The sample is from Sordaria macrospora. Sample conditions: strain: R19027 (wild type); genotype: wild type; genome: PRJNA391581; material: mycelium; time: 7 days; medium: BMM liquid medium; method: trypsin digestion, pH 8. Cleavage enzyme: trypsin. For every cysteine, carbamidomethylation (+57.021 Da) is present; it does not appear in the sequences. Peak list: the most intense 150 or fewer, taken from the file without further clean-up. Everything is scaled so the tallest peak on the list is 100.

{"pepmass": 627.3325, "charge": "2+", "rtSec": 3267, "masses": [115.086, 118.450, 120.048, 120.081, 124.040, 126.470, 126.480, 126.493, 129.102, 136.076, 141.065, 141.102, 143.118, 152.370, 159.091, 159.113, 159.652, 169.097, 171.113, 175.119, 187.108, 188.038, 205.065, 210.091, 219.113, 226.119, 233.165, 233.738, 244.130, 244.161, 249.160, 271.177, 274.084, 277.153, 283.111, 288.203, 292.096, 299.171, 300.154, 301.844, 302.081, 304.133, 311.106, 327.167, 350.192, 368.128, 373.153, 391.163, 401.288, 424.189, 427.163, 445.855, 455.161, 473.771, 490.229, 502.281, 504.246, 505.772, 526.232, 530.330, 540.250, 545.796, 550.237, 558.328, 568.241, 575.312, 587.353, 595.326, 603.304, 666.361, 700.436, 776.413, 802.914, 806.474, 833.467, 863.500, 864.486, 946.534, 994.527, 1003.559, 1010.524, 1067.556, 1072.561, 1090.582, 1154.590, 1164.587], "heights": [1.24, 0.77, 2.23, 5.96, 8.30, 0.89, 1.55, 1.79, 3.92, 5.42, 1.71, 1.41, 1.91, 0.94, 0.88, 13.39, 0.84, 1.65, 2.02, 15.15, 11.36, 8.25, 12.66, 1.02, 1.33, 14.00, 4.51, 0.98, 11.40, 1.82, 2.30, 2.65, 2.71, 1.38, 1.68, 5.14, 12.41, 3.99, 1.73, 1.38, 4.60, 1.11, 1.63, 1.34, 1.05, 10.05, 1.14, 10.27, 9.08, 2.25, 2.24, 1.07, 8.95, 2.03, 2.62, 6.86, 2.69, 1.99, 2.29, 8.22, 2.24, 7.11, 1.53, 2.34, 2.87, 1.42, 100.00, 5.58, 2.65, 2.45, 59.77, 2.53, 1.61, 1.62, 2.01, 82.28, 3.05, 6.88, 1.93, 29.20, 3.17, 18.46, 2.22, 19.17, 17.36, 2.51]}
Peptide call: VSGM[+15.9949]YLGEILR (0.99)
Mods: oxidation on M4
Molecular formula: C55H92N14O17S
Calculated monoisotopic mass: 1252.6486 Da
Precursor mass error: +1.5 ppm
Explained intensity: 77%
Backbone bonds with an ion: 10 of 10
From protein: glucokinase (SMACR_01265, A0A8S8ZXR2)
Position in protein: 505-515
Organism: Sordaria macrospora
Measured neutral mass: 1252.650 Da
Order taken from the database: none
Assigned peaks: imm Y at 136.076, internal LG-CO at 143.118, a2+ at 159.113, b2-H2O+ at 169.097, internal LG at 171.113, y1+ at 175.119, b2+ at 187.108, internal GM[+15.9949] at 205.065, b3-H2O+ at 226.119, b3+ at 244.130, internal YL-CO at 249.160, y2-NH3+ at 271.177, internal SGM[+15.9949]-H2O at 274.084, internal YL at 277.153, internal M[+15.9949]Y-CO at 283.111, y2+ at 288.203, internal SGM[+15.9949] at 292.096, internal LGE at 300.154, internal M[+15.9949]Y at 311.106, b4-CH4SO+ at 327.167, internal GM[+15.9949]Y at 368.128, b4-H2O+ at 373.153, b4+ at 391.163, y3+ at 401.288, internal M[+15.9949]YL at 424.189, internal SGM[+15.9949]Y at 455.161, y8-CH4SO++ at 473.771, b5-CH4SO+ at 490.229, y8++ at 505.772, y4+ at 530.330, y5+ at 587.353, y6+ at 700.436, y7+ at 863.500, y8-CH4SO+ at 946.534, y9-CH4SO+ at 1003.559, y9+ at 1067.556, y10+ at 1154.590